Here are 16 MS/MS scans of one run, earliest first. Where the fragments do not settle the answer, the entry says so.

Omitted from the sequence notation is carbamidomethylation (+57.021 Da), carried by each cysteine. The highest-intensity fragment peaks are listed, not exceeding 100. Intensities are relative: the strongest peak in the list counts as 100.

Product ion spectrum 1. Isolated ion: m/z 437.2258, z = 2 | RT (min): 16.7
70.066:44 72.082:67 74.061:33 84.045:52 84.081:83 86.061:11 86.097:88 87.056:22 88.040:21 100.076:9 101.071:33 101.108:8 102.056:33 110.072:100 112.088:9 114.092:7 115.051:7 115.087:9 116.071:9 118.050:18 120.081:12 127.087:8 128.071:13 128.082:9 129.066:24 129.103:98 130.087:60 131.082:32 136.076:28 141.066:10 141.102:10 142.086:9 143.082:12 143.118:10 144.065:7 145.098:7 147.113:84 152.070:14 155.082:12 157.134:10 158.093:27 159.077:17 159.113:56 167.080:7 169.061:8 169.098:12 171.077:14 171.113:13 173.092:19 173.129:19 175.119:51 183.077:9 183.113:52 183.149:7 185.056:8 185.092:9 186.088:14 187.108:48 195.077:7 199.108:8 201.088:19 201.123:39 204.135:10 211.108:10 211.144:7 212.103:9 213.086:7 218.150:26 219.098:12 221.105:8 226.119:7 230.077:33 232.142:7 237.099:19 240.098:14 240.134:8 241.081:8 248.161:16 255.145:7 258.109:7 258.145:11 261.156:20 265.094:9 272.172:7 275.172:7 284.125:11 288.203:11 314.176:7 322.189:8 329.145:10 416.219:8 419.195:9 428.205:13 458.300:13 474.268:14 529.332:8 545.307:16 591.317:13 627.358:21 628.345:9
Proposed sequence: DNVAGGVGGK
Confidence in the match: leaning, 75%
Measured neutral mass: 872.437 Da
Ion assignments: 147.11 y1 | 204.14 y2 | 261.16 y3 | 474.27 y6 | 545.31 y7 | 230.08 b2 | 329.15 b3 | 129.10 y1-H2O | 130.09 y1-NH3 | 187.11 y2-NH3 | 314.18 y8-NH3++ | 88.04 a1 | 186.09 internal-AGG | 72.08 imm. V | 84.08 imm. K-NH3 | 87.06 imm. N | 101.11 imm. K

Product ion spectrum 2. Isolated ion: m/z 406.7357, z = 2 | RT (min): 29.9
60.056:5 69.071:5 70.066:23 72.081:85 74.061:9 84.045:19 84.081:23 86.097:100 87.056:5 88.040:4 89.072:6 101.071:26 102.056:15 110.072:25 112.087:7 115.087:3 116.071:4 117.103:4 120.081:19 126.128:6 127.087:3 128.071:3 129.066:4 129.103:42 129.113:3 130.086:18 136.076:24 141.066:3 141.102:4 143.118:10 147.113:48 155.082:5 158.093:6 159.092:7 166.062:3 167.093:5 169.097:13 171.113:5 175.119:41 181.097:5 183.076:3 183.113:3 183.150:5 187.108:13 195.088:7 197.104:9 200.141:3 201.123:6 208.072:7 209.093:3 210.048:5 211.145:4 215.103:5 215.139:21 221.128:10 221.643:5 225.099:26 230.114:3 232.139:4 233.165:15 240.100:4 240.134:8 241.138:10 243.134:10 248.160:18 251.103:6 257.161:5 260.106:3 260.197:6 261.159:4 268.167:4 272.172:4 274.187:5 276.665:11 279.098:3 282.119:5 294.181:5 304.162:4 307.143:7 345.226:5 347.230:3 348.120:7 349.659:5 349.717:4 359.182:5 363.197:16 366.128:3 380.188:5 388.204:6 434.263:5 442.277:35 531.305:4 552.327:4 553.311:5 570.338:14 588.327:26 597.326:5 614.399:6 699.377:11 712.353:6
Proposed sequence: IEQPAVR
Confidence in the match: fairly confident, 95%
Modified residues: none | Source protein: CRAL-TRIO domain-containing protein T23G5.2 (T23G5.2, Q03606) | Protein positions: 573-579 | Measured neutral mass: 811.457 Da
Ion assignments: 175.12 y1 | 274.19 y2 | 345.23 y3 | 442.28 y4 | 221.64 y4++ | 570.34 y5 | 699.38 y6 | 243.13 b2 | 158.09 y1-NH3 | 257.16 y2-NH3 | 553.31 y5-NH3 | 215.14 a2 | 268.17 internal-PAV | 70.07 imm. P | 72.08 imm. V | 84.05 imm. E-H2O | 86.10 imm. L/I | 101.07 imm. Q | 102.06 imm. E | 112.09 imm. R-NH3 | 129.11 imm. R

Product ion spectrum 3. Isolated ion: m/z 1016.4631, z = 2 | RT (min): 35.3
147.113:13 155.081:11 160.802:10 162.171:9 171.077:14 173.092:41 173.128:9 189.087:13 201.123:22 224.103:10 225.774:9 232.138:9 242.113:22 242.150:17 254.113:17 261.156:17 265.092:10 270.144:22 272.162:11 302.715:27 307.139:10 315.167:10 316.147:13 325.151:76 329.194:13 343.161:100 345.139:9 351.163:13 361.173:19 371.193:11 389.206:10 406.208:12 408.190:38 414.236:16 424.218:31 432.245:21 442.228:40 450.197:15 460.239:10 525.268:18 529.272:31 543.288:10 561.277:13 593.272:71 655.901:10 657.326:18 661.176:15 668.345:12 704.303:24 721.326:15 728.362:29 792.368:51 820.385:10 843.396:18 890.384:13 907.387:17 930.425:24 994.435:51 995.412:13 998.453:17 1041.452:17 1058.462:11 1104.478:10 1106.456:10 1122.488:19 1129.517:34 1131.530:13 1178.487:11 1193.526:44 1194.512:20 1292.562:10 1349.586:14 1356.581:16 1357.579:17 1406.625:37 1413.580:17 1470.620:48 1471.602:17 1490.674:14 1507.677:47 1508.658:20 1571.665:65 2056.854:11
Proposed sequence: no peptide assigned
Measured neutral mass: 2030.912 Da

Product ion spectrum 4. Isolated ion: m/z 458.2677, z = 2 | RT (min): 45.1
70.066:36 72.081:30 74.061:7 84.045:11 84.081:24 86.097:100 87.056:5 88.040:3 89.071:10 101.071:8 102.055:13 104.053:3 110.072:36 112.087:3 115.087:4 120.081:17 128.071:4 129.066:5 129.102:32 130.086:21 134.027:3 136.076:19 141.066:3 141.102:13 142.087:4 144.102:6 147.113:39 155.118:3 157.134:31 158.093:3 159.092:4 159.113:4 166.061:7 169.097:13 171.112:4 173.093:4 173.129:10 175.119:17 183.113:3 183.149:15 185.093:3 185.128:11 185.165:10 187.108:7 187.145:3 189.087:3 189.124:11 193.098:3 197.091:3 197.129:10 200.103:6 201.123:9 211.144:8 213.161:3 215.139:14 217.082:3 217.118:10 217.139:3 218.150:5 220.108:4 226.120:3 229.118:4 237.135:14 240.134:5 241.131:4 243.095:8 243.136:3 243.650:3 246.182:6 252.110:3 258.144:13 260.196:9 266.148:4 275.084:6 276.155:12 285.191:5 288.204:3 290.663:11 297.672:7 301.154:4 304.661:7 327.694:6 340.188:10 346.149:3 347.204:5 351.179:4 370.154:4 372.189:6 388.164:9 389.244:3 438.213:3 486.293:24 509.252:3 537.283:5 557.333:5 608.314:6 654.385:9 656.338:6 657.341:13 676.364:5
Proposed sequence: none found
Measured neutral mass: 914.521 Da

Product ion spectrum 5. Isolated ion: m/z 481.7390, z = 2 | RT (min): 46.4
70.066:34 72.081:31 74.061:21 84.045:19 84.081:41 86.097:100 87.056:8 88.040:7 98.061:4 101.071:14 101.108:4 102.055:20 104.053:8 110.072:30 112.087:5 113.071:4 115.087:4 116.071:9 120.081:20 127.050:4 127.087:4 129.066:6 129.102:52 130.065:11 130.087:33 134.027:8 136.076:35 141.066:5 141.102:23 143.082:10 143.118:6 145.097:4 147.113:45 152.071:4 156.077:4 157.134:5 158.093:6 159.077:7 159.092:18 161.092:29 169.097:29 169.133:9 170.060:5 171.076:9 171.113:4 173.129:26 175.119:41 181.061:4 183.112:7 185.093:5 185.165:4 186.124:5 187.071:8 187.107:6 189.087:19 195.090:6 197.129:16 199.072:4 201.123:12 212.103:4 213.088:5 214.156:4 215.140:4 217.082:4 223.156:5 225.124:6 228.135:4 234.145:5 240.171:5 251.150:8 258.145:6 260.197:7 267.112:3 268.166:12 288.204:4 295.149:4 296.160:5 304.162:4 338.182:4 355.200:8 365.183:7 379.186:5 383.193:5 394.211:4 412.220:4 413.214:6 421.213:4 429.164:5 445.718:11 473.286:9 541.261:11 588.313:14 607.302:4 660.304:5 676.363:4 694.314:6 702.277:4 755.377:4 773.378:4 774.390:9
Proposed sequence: TSWDVQAR
Confidence in the match: tentative, 60%
Measured neutral mass: 961.463 Da
Ion assignments: 175.12 y1 | 473.29 y4 | 588.31 y5 | 774.39 y6 | 189.09 b2 | 158.09 y1-NH3 | 379.19 y6-NH3++ | 171.08 b2-H2O | 74.06 a1 | 161.09 a2 | 72.08 imm. V | 84.05 imm. Q-NH3 | 88.04 imm. D | 101.07 imm. Q | 112.09 imm. R-NH3 | 159.09 imm. W

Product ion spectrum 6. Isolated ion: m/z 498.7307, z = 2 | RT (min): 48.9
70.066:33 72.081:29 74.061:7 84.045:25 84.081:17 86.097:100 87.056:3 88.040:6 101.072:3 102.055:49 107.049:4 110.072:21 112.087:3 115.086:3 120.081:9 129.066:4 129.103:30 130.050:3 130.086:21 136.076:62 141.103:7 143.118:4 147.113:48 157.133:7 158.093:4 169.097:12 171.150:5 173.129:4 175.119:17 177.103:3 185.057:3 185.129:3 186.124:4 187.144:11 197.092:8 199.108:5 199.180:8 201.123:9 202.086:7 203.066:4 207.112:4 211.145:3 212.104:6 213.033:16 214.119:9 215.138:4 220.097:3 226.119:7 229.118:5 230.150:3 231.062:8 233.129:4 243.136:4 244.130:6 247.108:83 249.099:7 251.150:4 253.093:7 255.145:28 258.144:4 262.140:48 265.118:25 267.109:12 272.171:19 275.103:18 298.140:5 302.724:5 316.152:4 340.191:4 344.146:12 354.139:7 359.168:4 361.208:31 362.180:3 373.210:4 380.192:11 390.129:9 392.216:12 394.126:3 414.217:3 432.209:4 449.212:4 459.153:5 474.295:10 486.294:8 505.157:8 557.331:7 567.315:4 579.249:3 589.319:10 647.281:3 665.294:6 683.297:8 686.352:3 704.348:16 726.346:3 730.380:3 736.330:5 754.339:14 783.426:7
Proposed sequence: EYDDIVDK
Confidence in the match: fairly confident, 95%
Modified residues: none | Source protein: Phosphoenolpyruvate carboxykinase [GTP] (pck-1, O44906) | Protein positions: 69-76 | Measured neutral mass: 995.447 Da
Ion assignments: 147.11 y1 | 262.14 y2 | 361.21 y3 | 474.30 y4 | 589.32 y5 | 704.35 y6 | 129.10 y1-H2O | 130.09 y1-NH3 | 244.13 y2-H2O | 275.10 b2-H2O | 390.13 b3-H2O | 505.16 b4-H2O | 102.06 a1 | 265.12 a2 | 201.12 internal-DI-CO | 203.07 internal-DD-CO | 229.12 internal-DI | 231.06 internal-DD | 344.15 internal-DDI | 394.13 internal-YDD | 72.08 imm. V | 84.05 imm. E-H2O | 84.08 imm. K-NH3 | 86.10 imm. L/I | 88.04 imm. D | 136.08 imm. Y

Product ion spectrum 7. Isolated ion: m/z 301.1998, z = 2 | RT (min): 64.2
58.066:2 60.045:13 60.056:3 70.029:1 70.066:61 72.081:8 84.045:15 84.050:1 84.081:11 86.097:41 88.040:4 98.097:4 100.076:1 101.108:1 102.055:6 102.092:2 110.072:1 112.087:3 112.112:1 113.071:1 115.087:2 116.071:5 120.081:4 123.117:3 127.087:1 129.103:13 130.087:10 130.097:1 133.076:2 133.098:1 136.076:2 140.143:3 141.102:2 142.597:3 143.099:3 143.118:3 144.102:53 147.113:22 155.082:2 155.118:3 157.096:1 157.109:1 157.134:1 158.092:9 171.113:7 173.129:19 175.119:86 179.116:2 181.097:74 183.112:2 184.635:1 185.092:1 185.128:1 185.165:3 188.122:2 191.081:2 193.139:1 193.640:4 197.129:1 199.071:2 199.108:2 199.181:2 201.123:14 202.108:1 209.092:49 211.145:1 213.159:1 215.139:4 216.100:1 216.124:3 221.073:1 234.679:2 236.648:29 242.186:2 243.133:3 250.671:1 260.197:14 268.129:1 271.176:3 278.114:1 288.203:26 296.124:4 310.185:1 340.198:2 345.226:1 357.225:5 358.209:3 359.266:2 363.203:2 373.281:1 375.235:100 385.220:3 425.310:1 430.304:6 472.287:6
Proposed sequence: no reliable match
Measured neutral mass: 600.385 Da

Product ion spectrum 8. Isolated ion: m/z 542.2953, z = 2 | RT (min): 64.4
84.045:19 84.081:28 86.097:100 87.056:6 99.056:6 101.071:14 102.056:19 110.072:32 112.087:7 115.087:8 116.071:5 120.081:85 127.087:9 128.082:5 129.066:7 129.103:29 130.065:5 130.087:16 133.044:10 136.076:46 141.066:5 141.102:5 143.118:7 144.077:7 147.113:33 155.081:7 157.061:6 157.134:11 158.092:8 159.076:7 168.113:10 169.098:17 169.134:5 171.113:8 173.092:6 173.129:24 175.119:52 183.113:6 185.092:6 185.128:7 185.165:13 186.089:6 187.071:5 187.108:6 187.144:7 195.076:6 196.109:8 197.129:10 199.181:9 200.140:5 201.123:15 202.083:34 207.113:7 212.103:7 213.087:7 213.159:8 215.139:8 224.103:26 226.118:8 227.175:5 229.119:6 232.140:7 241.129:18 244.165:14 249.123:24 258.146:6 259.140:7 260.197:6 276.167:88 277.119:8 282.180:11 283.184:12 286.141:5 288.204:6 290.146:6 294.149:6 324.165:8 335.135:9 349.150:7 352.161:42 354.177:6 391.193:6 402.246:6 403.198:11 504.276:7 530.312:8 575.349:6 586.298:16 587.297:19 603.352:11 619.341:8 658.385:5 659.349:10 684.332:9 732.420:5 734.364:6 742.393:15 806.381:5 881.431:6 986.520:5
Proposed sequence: no confident match
Measured neutral mass: 1082.576 Da

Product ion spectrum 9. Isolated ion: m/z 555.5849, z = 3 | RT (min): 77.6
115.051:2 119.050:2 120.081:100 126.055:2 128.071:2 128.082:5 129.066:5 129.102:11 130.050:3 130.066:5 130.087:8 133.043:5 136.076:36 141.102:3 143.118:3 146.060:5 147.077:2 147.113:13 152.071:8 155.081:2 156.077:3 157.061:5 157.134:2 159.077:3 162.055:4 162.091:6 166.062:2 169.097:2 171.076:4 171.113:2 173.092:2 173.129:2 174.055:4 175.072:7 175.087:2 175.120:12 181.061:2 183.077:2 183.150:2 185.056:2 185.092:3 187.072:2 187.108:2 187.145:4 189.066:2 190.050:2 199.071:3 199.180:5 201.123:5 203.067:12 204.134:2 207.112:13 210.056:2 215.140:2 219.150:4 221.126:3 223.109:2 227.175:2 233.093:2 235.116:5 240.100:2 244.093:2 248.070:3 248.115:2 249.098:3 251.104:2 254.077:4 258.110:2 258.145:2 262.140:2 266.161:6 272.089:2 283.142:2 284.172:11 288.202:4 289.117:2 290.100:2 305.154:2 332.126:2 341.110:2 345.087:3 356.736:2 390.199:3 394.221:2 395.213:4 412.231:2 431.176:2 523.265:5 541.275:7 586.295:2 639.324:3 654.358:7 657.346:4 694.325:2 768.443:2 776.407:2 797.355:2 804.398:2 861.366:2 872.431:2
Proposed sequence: no confident match
Measured neutral mass: 1663.733 Da

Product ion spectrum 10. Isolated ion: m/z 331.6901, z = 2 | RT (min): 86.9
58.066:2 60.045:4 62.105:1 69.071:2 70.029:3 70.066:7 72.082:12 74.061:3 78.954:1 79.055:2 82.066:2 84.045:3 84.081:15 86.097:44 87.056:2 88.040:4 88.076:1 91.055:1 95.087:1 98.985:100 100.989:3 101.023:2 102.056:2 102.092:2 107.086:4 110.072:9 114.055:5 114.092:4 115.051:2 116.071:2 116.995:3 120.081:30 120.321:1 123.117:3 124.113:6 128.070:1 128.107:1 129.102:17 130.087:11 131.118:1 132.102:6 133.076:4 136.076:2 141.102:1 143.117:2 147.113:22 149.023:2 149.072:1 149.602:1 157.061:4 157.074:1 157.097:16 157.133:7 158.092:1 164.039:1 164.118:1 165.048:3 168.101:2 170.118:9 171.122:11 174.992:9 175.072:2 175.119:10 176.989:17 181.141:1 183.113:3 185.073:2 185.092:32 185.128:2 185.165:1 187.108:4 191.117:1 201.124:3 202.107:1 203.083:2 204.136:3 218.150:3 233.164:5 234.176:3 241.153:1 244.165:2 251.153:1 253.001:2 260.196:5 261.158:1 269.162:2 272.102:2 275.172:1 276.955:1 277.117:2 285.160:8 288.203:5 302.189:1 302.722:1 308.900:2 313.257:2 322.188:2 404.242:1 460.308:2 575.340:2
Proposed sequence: not identified
Measured neutral mass: 661.366 Da

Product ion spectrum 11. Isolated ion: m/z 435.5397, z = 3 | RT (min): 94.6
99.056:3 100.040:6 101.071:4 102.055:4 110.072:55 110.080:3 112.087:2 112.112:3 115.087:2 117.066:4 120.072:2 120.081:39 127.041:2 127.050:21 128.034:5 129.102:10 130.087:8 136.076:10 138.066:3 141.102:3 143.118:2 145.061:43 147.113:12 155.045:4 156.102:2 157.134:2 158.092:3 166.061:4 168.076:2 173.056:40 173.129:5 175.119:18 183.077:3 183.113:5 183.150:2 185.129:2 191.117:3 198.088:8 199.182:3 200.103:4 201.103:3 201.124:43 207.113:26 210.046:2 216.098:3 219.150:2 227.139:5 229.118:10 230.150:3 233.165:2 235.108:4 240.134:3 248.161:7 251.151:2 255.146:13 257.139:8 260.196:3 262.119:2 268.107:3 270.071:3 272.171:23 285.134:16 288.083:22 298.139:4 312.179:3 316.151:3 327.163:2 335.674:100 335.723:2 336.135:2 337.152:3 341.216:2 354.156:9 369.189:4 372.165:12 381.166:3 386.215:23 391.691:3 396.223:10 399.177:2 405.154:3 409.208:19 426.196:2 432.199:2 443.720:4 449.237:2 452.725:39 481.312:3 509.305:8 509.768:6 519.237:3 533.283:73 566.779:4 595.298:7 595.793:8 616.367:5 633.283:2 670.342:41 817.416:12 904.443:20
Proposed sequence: not identified
Measured neutral mass: 1303.597 Da

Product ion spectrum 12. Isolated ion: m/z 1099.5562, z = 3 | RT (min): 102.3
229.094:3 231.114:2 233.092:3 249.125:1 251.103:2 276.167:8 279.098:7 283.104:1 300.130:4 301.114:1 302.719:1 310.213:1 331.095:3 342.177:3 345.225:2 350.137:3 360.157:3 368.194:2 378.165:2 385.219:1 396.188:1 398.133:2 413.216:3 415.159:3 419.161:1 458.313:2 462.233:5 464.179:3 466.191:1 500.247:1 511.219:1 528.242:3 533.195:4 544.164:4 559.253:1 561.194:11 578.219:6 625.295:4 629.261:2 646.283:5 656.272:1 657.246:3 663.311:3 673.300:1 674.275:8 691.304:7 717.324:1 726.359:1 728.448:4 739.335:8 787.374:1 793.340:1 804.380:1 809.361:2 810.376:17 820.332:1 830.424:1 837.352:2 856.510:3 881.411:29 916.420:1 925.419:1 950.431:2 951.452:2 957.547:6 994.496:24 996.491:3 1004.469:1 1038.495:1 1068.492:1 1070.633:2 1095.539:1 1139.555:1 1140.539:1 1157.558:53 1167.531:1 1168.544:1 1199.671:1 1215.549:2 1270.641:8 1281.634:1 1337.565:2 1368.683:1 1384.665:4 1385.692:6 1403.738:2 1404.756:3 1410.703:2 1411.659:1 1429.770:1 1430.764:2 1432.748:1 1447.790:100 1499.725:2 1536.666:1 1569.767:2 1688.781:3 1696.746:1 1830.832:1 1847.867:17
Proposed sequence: no reliable match
Measured neutral mass: 3295.647 Da

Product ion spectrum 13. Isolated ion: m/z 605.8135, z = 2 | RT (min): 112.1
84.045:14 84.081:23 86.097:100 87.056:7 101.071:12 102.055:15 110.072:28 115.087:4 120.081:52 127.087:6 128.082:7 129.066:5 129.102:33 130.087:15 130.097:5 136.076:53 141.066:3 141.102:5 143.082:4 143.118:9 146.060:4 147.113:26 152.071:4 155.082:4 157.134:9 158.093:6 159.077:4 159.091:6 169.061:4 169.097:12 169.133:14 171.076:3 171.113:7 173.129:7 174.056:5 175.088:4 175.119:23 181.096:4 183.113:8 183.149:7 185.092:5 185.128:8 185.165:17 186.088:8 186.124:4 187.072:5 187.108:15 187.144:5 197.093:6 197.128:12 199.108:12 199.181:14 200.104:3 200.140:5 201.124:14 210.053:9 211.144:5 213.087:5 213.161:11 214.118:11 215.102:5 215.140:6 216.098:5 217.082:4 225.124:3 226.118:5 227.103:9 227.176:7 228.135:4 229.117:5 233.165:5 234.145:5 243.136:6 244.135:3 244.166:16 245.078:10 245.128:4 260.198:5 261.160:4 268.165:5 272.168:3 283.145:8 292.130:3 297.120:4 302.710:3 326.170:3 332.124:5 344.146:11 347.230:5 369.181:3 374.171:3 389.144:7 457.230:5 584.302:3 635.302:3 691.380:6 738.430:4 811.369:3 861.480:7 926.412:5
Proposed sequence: EGYGLAWSSLK
Confidence in the match: leaning, 65%
Measured neutral mass: 1209.612 Da
Ion assignments: 147.11 y1 | 260.20 y2 | 347.23 y3 | 691.38 y6 | 861.48 y8 | 187.07 b2 | 129.10 y1-H2O | 130.09 y1-NH3 | 169.06 b2-H2O | 332.12 b3-H2O | 389.14 b4-H2O | 102.06 a1 | 159.08 a2 | 84.05 imm. E-H2O | 84.08 imm. K-NH3 | 86.10 imm. L/I | 136.08 imm. Y | 159.09 imm. W

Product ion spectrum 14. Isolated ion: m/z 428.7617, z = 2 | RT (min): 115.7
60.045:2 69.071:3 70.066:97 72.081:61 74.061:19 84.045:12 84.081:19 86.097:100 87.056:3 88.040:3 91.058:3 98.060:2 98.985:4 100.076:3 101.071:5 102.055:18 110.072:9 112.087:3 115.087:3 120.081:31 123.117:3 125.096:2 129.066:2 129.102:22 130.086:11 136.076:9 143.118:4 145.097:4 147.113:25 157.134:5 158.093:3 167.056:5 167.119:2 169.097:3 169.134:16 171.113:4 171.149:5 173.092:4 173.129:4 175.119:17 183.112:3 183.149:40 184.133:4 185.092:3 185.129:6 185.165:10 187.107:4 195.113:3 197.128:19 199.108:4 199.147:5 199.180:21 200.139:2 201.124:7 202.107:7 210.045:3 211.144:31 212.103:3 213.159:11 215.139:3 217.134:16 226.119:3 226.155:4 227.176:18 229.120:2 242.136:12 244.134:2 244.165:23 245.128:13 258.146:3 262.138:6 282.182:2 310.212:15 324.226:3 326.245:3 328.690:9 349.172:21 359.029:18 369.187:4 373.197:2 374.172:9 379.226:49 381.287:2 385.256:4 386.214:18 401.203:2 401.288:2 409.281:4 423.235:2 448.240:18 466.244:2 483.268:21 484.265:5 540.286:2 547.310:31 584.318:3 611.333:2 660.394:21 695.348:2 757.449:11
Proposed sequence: unknown
Measured neutral mass: 855.509 Da

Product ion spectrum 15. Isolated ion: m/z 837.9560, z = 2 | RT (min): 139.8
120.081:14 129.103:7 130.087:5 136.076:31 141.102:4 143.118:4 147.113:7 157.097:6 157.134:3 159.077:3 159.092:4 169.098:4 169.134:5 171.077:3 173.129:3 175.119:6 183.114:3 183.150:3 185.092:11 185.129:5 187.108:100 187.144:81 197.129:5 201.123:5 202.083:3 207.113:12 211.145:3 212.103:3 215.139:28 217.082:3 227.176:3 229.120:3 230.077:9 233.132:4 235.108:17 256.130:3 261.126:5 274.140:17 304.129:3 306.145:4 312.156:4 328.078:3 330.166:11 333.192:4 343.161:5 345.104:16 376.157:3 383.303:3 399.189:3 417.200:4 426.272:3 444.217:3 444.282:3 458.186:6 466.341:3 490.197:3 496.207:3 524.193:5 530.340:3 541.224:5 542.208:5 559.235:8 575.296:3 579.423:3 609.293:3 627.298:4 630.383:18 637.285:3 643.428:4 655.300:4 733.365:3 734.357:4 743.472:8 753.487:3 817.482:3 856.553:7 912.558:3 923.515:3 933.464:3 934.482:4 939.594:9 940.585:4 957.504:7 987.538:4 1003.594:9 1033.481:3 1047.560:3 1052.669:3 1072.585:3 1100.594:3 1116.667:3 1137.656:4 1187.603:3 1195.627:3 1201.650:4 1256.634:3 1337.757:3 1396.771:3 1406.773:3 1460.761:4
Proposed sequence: not identified
Measured neutral mass: 1673.897 Da

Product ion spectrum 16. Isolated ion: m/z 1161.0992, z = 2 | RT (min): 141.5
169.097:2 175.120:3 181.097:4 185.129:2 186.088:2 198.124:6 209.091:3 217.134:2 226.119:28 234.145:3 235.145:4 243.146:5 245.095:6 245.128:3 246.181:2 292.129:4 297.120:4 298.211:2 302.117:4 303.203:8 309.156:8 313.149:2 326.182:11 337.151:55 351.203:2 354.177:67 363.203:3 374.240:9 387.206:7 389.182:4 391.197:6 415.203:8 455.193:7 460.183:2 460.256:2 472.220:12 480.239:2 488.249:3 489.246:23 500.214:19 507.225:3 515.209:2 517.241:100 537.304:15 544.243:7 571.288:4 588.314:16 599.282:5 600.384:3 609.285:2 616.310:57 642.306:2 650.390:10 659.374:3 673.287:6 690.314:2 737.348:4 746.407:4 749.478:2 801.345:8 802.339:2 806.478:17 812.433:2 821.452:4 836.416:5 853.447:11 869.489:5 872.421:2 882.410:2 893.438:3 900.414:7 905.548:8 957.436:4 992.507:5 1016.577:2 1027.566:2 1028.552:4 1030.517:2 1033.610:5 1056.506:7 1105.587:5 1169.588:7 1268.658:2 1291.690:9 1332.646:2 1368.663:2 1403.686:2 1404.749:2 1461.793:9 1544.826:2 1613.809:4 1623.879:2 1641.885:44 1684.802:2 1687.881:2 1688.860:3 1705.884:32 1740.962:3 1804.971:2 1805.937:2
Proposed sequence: unassigned
Measured neutral mass: 2320.184 Da

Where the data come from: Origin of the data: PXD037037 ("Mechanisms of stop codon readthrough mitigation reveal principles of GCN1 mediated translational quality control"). Species in the dataset: Caenorhabditis elegans and Homo sapiens. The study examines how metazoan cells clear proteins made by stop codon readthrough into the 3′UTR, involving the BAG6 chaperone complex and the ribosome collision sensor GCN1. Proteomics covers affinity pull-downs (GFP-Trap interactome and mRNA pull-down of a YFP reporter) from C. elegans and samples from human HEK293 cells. The proteins were cleaved with trypsin. Measured on Q Exactive HF (HCD).